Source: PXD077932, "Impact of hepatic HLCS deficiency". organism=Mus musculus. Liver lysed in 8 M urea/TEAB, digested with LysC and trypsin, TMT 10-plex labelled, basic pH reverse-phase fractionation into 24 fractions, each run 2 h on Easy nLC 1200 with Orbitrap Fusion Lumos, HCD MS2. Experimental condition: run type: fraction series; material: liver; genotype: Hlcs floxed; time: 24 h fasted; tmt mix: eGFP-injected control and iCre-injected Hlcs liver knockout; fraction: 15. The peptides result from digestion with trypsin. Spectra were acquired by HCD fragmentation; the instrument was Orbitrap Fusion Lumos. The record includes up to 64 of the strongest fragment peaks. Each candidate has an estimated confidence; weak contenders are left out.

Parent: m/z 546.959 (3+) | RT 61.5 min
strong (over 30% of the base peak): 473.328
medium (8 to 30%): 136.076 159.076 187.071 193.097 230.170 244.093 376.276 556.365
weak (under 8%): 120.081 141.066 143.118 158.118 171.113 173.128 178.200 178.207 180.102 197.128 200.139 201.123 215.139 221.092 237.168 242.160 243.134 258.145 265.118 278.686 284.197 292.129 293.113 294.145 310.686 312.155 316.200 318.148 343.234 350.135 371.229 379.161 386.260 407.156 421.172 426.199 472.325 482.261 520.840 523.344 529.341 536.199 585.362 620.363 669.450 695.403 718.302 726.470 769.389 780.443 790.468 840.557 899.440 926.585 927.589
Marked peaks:
  136.08 imm Y
  143.12 int LG-28
  159.08 a2
  171.11 int LG
  173.13 int IS-28
  187.07 b2
  193.10 int GY-28
  201.12 int IS
  215.14 int EI-28
  221.09 int GY
  230.17 tag ion
  237.17 y2^2
  243.13 int EI
  244.09 b3
  258.15 int SLG
  265.12 int YE-28
  278.69 y3-64^2
  284.20 int LGL
  292.13 int AGY
  293.11 int YE
  310.69 y3^2
  318.15 int GLM(ox)
  350.14 int GYE
  371.23 int ISLG
  376.28 y1
  379.16 a4
  407.16 b4
  421.17 int AGYE
  473.33 y2
  536.20 b5
  556.37 y3-64
  620.36 y3
  669.45 y4-64
  718.30 b7-18
  726.47 y5-64
  790.47 y5
  926.59 y7-64
Rank 1: DAGYEISLGLM(ox)PK(tmt)
Confidence: very high
Other candidates: none
Molecular formula: C70[13C]4H120N15[15N]O23S | Theoretical neutral mass: 1637.8537 Da | Residues the ladder does not order: D1-A2, I6-L8, G9-L10